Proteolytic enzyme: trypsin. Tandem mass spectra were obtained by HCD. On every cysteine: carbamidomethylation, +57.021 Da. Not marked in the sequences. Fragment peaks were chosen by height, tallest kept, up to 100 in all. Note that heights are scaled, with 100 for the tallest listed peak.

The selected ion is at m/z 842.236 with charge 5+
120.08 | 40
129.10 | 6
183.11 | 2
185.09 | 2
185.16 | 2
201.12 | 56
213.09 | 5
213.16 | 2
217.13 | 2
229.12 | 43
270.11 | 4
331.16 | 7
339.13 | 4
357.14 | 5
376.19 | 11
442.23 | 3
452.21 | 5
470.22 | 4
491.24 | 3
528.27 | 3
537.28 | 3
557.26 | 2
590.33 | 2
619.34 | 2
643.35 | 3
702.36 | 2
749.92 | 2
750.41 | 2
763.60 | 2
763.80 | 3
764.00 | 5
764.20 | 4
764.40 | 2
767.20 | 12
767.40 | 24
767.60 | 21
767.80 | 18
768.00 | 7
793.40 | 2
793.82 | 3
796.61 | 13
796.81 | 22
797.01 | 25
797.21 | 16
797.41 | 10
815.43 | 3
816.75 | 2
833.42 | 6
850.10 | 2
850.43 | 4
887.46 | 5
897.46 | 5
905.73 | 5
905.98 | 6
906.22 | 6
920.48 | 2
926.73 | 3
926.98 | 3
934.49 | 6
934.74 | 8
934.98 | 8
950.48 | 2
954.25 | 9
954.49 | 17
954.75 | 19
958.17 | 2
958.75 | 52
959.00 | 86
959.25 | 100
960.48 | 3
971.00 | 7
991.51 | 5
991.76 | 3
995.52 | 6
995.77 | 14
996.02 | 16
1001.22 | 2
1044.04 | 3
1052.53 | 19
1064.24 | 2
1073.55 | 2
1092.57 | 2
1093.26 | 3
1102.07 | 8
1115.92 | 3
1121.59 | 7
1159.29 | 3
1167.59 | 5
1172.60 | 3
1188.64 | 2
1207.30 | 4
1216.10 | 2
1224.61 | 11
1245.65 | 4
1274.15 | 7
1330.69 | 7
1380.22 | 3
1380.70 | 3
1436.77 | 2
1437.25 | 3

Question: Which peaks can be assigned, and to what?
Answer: 491.24 = y4+ | 619.34 = y5+ +K | 590.33 = y9++ | 833.42 = y13++ | 897.46 = y14++ +K | 971.00 = y15++ +F | 1102.07 = y17++ +VY | 1167.59 = y18++ +M | 1224.61 = y19++ +N | 816.75 = y19+++ | 1274.15 = y20++ +V | 1330.69 = y21++ +L | 887.46 = y21+++ | 1380.22 = y22++ +V | 920.48 = y22+++ | 1436.77 = y23++ +L | 958.17 = y23+++ | 1092.57 = y27+++ | 1121.59 = y28+++ +S | 1159.29 = y29+++ +I | 1207.30 = y31+++ +GS | 1245.65 = y32+++ +D | 767.20 = y33^5 +P | 796.61 = y34^5 +F | 229.12 = b2+ +DL | 376.19 = b3+ +F | 129.10 = y1-H2O+ | 1216.10 = y19-NH3++ | 1044.04 = b20-NH3++ | 201.12 = a2+ | 270.11 = internal PDG | 357.14 = internal PDGS | 470.22 = internal PDGSI | 557.26 = internal PDGSIS | 120.08 = imm. F | 767.40 = y33^5 isotope | 767.60 = y33^5 2nd isotope | 767.80 = y33^5 3rd isotope | 796.81 = y34^5 isotope | 797.01 = y34^5 2nd isotope | 797.21 = y34^5 3rd isotope

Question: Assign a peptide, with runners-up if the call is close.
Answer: DLFPDGSISSSTKLVLVNMVYFKGQWDREFKKENTK (very high)